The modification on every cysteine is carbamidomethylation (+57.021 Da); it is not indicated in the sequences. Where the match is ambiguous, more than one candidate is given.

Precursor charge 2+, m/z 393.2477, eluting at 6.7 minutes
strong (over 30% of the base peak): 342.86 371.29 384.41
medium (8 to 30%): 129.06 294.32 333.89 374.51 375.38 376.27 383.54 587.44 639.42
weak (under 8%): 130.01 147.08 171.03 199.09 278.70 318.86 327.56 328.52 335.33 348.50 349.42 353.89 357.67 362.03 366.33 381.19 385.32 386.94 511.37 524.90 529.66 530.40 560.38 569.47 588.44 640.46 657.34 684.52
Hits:
1. TPGGVVKK (99%)
Modifications: none
Molecular formula: C35H64N10O10
Calculated mass: 784.4807 Da
Precursor error: +0.2 ppm
Explained intensity: 52%
Bonds covered: 6 of 7
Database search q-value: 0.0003
Organism: Bacillus subtilis
Termini: one end was not made by the enzyme
Stretches of unproven order: G4-V5
Assigned peaks:
  129.06 y(1)-H2O
  147.08 y(1)
  199.09 b(2)
  294.32 y(6)++
  342.86 y(7)++
  374.51 y(3)
  384.41 precursor-H2O++
  511.37 b(6)
  530.40 y(5)
  587.44 y(6)
  588.44 y(6) isotope
  639.42 b(7)
  640.46 b(7) isotope
  684.52 y(7)

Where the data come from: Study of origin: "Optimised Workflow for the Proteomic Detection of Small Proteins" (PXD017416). The sample originates from Bacillus subtilis subsp. subtilis str. 168. Sample conditions: strain: 168 trp+; material: cells (intracellular proteins); extract: Arg-C digest; method: LTQ Orbitrap Elite, CID. The experiment used CID for fragmentation. Expect fragment mass errors of up to 0.5 m/z.